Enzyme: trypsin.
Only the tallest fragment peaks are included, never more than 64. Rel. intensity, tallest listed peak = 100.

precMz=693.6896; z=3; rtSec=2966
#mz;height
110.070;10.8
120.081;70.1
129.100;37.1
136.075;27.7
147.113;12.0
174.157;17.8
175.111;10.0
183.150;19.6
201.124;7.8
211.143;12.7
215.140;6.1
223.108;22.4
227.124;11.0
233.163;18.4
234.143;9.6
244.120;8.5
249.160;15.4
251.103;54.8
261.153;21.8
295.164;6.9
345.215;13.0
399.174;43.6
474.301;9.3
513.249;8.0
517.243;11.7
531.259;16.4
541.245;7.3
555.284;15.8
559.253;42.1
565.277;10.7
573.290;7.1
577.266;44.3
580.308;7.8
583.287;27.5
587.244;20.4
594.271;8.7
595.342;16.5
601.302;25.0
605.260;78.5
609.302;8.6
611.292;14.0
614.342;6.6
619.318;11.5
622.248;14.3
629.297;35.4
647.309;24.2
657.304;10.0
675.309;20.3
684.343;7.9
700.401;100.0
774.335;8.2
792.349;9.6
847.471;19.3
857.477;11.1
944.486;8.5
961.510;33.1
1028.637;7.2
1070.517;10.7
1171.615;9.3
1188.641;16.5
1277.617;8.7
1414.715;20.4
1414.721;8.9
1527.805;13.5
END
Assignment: YINEGNTVGAVNFPEVSLR (prob. 90%)
PTMs: none
Elemental formula: C92H143N25O30
Monoisotopic mass: 2078.0433 Da
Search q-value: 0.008
Ions assigned: y4 (474.301), y6 (700.401), y7 (847.471), y8 (961.510), y11 (1188.641), b5 (577.266), b7 (792.349), y8-NH3 (944.486), y11-NH3 (1171.615), b5-H2O (559.253), b7-H2O (774.335), a2 (249.160), imm(F) (120.081), imm(Y) (136.075)